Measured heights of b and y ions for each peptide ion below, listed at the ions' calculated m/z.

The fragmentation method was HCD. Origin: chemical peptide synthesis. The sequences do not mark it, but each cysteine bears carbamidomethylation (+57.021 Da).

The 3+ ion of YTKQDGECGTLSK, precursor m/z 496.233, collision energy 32
147.11,26% <y_1>
234.14,72% <y_2>
265.12,18% <b_2>
318.65,3% <b_5^2+>
333.17,26% <y_6^2+>
347.16,5% <b_6^2+>
347.23,28% <y_3>
397.69,13% <y_7^2+>
411.69,5% <b_7^2+>
448.28,21% <y_4>
505.30,85% <y_5>
521.27,8% <b_4>
547.74,3% <y_10^2+>
611.79,49% <y_11^2+>
636.30,8% <b_5>
662.31,46% <y_12^2+>
665.33,100% <y_6>
693.32,13% <b_6>
794.37,10% <y_7>
822.36,10% <b_7>
851.39,21% <y_8>
966.42,23% <y_9>
1094.48,21% <y_10>

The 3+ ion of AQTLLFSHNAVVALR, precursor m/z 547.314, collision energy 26
175.12,3% <y_1>
200.10,24% <b_2>
288.20,2% <y_2>
301.15,7% <b_3>
359.24,4% <y_3>
414.23,2% <b_4>
440.26,6% <y_8^2+>
458.31,14% <y_4>
483.78,10% <y_9^2+>
542.28,2% <b_10^2+>
557.31,22% <y_10^2+>
557.38,3% <y_5>
613.85,38% <y_11^2+>
628.41,6% <y_6>
670.40,24% <y_12^2+>
720.92,100% <y_13^2+>
742.46,8% <y_7>
784.95,2% <y_14^2+>
879.52,2% <y_8>
966.55,5% <y_9>
1083.56,2% <b_10>
1113.62,4% <y_10>

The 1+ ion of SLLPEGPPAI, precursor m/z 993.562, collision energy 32
201.12,8% <b_2>
203.14,1% <y_2>
300.19,20% <y_3>
314.21,4% <b_3>
397.24,100% <y_4>
411.26,1% <b_4>
454.27,26% <y_5>
583.31,2% <y_6>
597.32,2% <b_6>
680.36,60% <y_7>
694.38,1% <b_7>
793.45,8% <y_8>
862.47,1% <b_9>

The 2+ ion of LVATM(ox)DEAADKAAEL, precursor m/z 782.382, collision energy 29
132.10,10% <y_1>
213.16,100% <b_2>
261.14,14% <y_2>
284.20,32% <b_3>
332.18,6% <y_3>
385.24,13% <b_4>
403.22,3% <y_4>
531.31,19% <y_5>
532.28,4% <b_5>
581.28,4% <b_11^2+>
590.26,5% <y_11^2+>
616.79,10% <b_12^2+>
640.79,8% <y_12^2+>
646.34,22% <y_6>
647.31,7% <b_6>
652.31,6% <b_13^2+>
676.31,6% <y_13^2+>
716.83,14% <b_14^2+>
717.38,29% <y_7>
725.84,4% <y_14^2+>
776.35,6% <b_7>
788.41,29% <y_8>
847.39,7% <b_8>
917.46,15% <y_9>
918.42,9% <b_9>
1032.48,35% <y_10>
1033.45,16% <b_10>
1161.55,4% <b_11>
1179.52,23% <y_11>
1232.58,8% <b_12>
1280.57,22% <y_12>
1303.62,15% <b_13>
1351.60,42% <y_13>
1432.66,3% <b_14>
1450.67,2% <y_14>

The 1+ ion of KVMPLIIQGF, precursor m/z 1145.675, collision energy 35
166.09,10% <y_1>
228.17,9% <b_2>
351.17,19% <y_3>
359.21,58% <b_3>
456.26,5% <b_4>
464.25,12% <y_4>
569.35,45% <b_5>
577.33,4% <y_5>
682.43,100% <b_6>
787.47,37% <y_7>
795.52,52% <b_7>
918.51,9% <y_8>
923.57,20% <b_8>
980.60,5% <b_9>

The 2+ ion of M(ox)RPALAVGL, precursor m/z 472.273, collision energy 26
132.10,21% <y_1>
189.12,64% <y_2>
288.19,13% <y_3>
293.16,3% <b_5^2+>
304.14,2% <b_2>
328.68,16% <b_6^2+>
359.23,2% <y_4>
378.22,8% <b_7^2+>
406.73,8% <b_8^2+>
472.23,3% <b_4>
472.31,2% <y_5>
585.32,22% <b_5>
640.40,1% <y_7>
656.35,100% <b_6>
755.42,73% <b_7>
812.44,25% <b_8>

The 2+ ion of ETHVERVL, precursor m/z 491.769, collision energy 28
132.10,4% <y_1>
231.10,3% <b_2>
231.17,2% <y_2>
368.16,13% <b_3>
376.72,100% <y_6^2+>
387.27,9% <y_3>
426.22,16% <b_7^2+>
427.25,27% <y_7^2+>
467.22,4% <b_4>
516.31,51% <y_4>
615.38,59% <y_5>
752.44,17% <y_6>

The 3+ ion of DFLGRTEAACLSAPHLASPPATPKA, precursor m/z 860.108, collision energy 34
218.15,33% <y_2>
263.10,10% <b_2>
315.20,100% <y_3>
376.19,3% <b_3>
416.25,11% <y_4>
445.72,2% <b_8^2+>
481.24,5% <b_9^2+>
545.31,6% <y_11^2+>
561.26,8% <b_10^2+>
584.34,4% <y_6>
589.31,3% <b_5>
593.83,11% <y_12^2+>
617.80,3% <b_11^2+>
629.35,1% <y_13^2+>
661.31,4% <b_12^2+>
681.39,31% <y_7>
690.36,1% <b_6>
696.83,1% <b_13^2+>
745.36,2% <b_14^2+>
768.43,9% <y_8>
809.42,1% <y_16^2+>
813.89,49% <b_15^2+>
819.40,7% <b_7>
839.46,14% <y_9>
870.43,24% <b_16^2+>
890.44,6% <b_8>
905.95,26% <b_17^2+>
949.46,28% <b_18^2+>
952.55,10% <y_10>
961.47,14% <b_9>
997.99,4% <b_19^2+>
1046.52,2% <b_20^2+>
1082.04,5% <b_21^2+>
1089.61,4% <y_11>
1121.50,9% <b_10>
1132.56,5% <b_22^2+>
1186.66,7% <y_12>
1234.59,3% <b_11>
1321.62,3% <b_12>
1392.66,8% <b_13>

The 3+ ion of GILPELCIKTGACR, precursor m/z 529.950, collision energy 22
171.11,10% <b_2>
284.20,9% <b_3>
539.78,2% <y_9^2+>
604.30,2% <y_10^2+>
652.83,100% <y_11^2+>
709.37,17% <y_12^2+>

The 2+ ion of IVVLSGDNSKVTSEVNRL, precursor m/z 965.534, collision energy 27
213.16,76% <b_2>
312.23,69% <b_3>
425.31,9% <b_4>
501.31,11% <y_4>
684.39,12% <b_7>
709.87,9% <y_13^2+>
717.39,19% <y_6>
753.38,41% <y_14^2+>
809.92,70% <y_15^2+>
818.44,49% <y_7>
859.46,100% <y_16^2+>
899.99,18% <b_17^2+>
908.99,40% <y_17^2+>
917.51,32% <y_8>
1045.60,9% <y_9>
1112.63,14% <b_11>
1132.63,18% <y_10>
1246.68,28% <y_11>
1361.70,19% <y_12>
1418.72,36% <y_13>
1505.76,60% <y_14>
1618.84,21% <y_15>
1717.91,10% <y_16>